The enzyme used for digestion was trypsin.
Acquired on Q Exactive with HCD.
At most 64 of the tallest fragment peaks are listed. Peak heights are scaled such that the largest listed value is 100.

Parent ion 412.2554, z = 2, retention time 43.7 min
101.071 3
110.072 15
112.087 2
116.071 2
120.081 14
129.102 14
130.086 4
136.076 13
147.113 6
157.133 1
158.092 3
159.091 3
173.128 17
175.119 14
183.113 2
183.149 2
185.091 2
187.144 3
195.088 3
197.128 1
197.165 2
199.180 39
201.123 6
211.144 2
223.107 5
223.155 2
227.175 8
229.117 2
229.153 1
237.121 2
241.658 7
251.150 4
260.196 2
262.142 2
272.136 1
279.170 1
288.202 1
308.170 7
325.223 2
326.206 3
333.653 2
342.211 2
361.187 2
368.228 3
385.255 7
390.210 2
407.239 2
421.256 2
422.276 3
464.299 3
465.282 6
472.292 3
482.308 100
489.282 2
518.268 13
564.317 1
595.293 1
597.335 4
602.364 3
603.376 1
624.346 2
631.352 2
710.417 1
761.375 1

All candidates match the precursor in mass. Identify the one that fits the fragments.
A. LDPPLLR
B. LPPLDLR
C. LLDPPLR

Candidate C.

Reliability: 0.99
Peak identities: y1 +R at 175.119, y2 +L at 288.202, y3 +P at 385.255, y4 +P at 482.308, y4^2 at 241.658, y5 +D at 597.335, y6 +L at 710.417, b2 +LL at 227.175, y1-NH3 at 158.092, y3-NH3 at 368.228, y4-H2O at 464.299, y4-NH3 at 465.282, a2 at 199.180, PL-CO internal at 183.149, LD-CO internal at 201.123, PL internal at 211.144, LD internal at 229.117, imm R-NH3 at 112.087